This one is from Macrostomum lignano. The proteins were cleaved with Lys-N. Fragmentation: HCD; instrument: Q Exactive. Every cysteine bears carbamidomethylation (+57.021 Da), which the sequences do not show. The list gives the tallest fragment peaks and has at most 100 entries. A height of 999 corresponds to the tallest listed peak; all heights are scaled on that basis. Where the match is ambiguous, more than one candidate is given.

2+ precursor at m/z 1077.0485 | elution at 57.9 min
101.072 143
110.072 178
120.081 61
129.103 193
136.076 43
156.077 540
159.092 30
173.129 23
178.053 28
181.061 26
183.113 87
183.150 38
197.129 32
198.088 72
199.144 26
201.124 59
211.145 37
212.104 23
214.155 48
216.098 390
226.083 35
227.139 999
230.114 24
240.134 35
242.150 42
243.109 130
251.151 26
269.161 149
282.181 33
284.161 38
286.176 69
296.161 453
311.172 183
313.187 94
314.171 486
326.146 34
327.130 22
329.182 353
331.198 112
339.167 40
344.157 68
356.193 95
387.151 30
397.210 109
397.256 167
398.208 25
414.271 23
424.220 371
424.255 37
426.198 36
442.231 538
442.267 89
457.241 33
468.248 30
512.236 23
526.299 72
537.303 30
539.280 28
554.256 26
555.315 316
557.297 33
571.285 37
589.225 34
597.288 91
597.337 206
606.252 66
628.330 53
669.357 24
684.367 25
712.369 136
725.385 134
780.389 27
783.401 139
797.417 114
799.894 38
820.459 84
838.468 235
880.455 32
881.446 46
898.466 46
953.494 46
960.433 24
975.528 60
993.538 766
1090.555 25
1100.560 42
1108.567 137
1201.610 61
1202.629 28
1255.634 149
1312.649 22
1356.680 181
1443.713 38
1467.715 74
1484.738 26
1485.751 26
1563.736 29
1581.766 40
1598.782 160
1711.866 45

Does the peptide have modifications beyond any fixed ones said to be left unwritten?
Yes, it carries acetylation on the N-terminus.

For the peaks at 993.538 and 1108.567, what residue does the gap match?
The interval measures 115.029 and matches aspartate (D), residue mass 115.027.

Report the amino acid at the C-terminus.
Histidine, written H.

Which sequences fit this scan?
[Acetyl]-ALSQINQTFDPLADAEKLH
Match probability: 99%

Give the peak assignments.
imm. Q = 101.072 | imm. H = 110.072 | imm. F = 120.081 | y1 = 156.077 | int. LS-CO = 173.129 | int. LS-H2O = 183.113 | int. PL-CO = 183.150 | int. SQ-H2O = 198.088 | a2 = 199.144 | int. LS = 201.124 | int. PL = 211.145 | int. QT-H2O = 212.104 | int. QI-CO = 214.155 | int. SQ = 216.098 | b2 = 227.139 | int. QT = 230.114 | int. QI = 242.150 | int. NQ = 243.109 | y2-H2O = 251.151 | y2 = 269.161 | int. PLA = 282.181 | a3 = 286.176 | b3-H2O = 296.161 | int. LSQ-H2O = 311.172 | b3 = 314.171 | int. NQT-H2O = 326.146 | int. LSQ = 329.182 | int. NQT = 344.157 | int. QIN = 356.193 | int. ADAE = 387.151 | int. DPLA = 397.210 | y3 = 397.256 | b4-H2O = 424.220 | b4 = 442.231 | int. LSQI = 442.267 | int. INQT = 457.241 | int. PLADA = 468.248 | y4 = 526.299 | b5-H2O = 537.303 | b5 = 555.315 | int. PLADAE = 597.288 | y5 = 597.337 | b6 = 669.357 | y6 = 712.369 | b7-NH3 = 780.389 | y7 = 783.401 | b7 = 797.417 | y14 2+ = 799.894 | b8-H2O = 880.455 | b8-NH3 = 881.446 | b8 = 898.466 | y9-H2O = 975.528 | y9 = 993.538 | y10-H2O = 1090.555 | y10 = 1108.567 | y11 = 1255.634 | y12 = 1356.680 | y13-NH3 = 1467.715 | y13 = 1484.738 | y13 isotope = 1485.751 | y14-NH3 = 1581.766 | y14 = 1598.782 | y15 = 1711.866